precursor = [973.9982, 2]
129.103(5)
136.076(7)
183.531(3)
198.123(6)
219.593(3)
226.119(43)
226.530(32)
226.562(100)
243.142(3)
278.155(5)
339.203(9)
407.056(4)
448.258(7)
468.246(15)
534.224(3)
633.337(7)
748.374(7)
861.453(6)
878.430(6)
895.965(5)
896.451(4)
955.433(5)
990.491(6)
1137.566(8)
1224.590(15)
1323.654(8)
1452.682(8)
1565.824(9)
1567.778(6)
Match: GVPQIEVSFEIDANGIMK [secure]
PTMs: none
Formula: C86H139N21O28S
Calculated monoisotopic mass: 1945.9819 Da
Share of listed intensity explained: 32%
Residues whose order the peaks leave open: G1-V2, P3-I5, A13-N14, G15-I16, M17-K18
Assigned peaks:
129.103(5) = a2
136.076(7) = ?
183.531(3) = ?
198.123(6) = ?
219.593(3) = ?
226.119(43) = ?
226.530(32) = ?
226.562(100) = ?
243.142(3) = ?
278.155(5) = y2
339.203(9) = int PQI
407.056(4) = ?
448.258(7) = y4
468.246(15) = int PQIE
534.224(3) = ?
633.337(7) = y6
748.374(7) = y7
861.453(6) = y8
878.430(6) = ?
895.965(5) = y16(2+)
896.451(4) = ?
955.433(5) = ?
990.491(6) = y9
1137.566(8) = y10
1224.590(15) = y11
1323.654(8) = y12
1452.682(8) = y13
1565.824(9) = ?
1567.778(6) = ?

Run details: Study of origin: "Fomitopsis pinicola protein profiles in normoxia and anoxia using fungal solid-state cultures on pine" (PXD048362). Derived from Fomitopsis pinicola. Digestion: trypsin. MS used: Orbitrap Exploris 480.